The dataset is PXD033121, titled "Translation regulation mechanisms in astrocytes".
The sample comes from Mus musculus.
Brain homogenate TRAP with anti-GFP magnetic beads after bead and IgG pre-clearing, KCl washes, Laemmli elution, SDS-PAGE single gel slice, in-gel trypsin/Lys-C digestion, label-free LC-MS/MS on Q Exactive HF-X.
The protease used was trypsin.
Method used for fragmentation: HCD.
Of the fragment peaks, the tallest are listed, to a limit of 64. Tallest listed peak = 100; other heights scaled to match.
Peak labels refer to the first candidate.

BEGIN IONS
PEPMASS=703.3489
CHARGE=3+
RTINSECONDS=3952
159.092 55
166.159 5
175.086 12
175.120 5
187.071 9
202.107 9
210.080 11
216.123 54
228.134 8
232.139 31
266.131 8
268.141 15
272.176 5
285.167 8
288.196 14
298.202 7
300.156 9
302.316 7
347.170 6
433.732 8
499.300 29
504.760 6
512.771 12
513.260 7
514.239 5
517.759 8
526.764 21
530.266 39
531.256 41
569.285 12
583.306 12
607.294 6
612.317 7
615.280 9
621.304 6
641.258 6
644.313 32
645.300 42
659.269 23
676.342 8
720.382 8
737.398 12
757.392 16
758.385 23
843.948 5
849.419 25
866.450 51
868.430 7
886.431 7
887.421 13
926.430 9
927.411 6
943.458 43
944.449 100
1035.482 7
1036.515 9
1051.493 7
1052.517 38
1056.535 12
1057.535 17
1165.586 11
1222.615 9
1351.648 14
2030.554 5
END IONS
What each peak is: y(1) (175.120), y(9) (1052.517), y(9)++ (526.764), y(10) (1165.586), y(10)++ (583.306), y(15)++ (868.430), y(16)+++ (612.317), b(2) (187.071), b(9) (943.458), b(10) (1056.535), y(6)-H2O (720.382), y(7)-H2O (849.419), y(9)-NH3 (1035.482), y(9)-H2O++ (517.759), internal-VAE (300.156), immonium W (159.092)
Possible sequences:
  DASVAEAWLLGQEP[Oxidation]YLSSR - 0.30